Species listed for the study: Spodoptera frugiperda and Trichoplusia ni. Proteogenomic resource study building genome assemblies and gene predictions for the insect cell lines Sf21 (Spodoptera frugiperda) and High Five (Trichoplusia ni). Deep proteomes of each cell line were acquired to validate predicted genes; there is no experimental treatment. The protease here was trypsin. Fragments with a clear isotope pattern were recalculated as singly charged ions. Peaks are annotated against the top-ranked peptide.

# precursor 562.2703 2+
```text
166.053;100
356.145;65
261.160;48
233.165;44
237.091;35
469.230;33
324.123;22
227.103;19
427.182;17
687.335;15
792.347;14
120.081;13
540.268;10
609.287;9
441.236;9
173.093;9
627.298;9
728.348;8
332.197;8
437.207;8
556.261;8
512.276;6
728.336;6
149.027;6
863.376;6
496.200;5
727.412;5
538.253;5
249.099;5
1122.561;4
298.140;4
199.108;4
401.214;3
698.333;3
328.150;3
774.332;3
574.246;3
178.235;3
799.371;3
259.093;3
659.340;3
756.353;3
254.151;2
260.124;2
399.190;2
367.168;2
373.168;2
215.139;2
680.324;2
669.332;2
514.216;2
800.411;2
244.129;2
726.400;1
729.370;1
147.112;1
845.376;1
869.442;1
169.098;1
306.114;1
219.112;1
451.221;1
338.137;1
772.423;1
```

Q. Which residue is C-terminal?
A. That is methionine (M).

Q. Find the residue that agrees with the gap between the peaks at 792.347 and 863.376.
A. With a residue mass of 71.037, alanine (A) matches the gap of 71.029.

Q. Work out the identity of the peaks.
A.
m/z 120.081: imm(F)
m/z 166.053: y1
m/z 169.098: internal AP
m/z 173.093: y2-CH4SO
m/z 199.108: internal PE-CO
m/z 219.112: internal FA
m/z 227.103: internal PE
m/z 233.165: a2
m/z 237.091: y2
m/z 259.093: internal EE
m/z 260.124: y3-CH4SO
m/z 261.160: b2
m/z 298.140: internal APE
m/z 306.114: y3-H2O
m/z 324.123: y3
m/z 332.197: b3
m/z 338.137: internal PEE-H2O
m/z 356.145: internal PEE
m/z 427.182: internal APEE
m/z 437.207: y4
m/z 469.230: internal PEEI
m/z 556.261: internal PEEIS
m/z 627.298: internal PEEISA
m/z 659.340: a6
m/z 669.332: b6-H2O
m/z 687.335: b6
m/z 728.348: y7-CH4SO
m/z 774.332: y7-H2O
m/z 792.347: y7
m/z 845.376: y8-H2O
m/z 863.376: y8
m/z 869.442: b8-H2O

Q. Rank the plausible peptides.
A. {"IFAPEEISAM[Oxidation]": "99%"}

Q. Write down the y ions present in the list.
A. y1, y2, y3, y4, y7 and y8.

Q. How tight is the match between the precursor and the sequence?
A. Calculated m/z 562.2706 implies an error of -0.6 ppm.

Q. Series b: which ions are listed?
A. b2, b3 and b6.

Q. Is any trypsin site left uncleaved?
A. Zero.